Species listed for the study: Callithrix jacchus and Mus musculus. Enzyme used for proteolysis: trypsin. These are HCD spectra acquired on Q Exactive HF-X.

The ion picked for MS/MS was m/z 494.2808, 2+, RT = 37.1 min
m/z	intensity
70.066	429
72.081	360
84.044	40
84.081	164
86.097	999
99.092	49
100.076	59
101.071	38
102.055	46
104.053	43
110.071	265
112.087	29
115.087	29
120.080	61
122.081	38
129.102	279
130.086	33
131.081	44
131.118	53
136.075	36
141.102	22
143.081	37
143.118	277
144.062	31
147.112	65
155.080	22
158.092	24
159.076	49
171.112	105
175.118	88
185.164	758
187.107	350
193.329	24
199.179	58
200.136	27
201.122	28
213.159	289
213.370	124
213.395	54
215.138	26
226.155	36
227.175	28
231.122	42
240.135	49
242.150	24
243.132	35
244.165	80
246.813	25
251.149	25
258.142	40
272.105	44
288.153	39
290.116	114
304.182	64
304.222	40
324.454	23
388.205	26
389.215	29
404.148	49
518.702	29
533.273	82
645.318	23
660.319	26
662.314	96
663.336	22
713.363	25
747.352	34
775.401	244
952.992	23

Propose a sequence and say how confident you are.
VIIEC[Carboxymethyl]KPK
Confidence in the match: 0.98

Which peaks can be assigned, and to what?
{"147.112": "y1", "244.165": "y2", "533.273": "y4", "662.314": "y5", "775.401": "y6", "388.205": "y6²⁺", "213.159": "b2", "129.102": "y1-H2O", "130.086": "y1-NH3", "226.155": "y2-H2O", "185.164": "a2", "199.179": "II-CO internal", "215.138": "IE-CO internal", "227.175": "II internal", "243.132": "IE internal", "290.116": "C[Carboxymethyl]K internal", "404.148": "IEC[Carboxymethyl] internal", "70.066": "imm(P)", "72.081": "imm(V)", "84.044": "imm(E-H2O)", "84.081": "imm(K-NH3)", "86.097": "imm(L/I)", "102.055": "imm(E)"}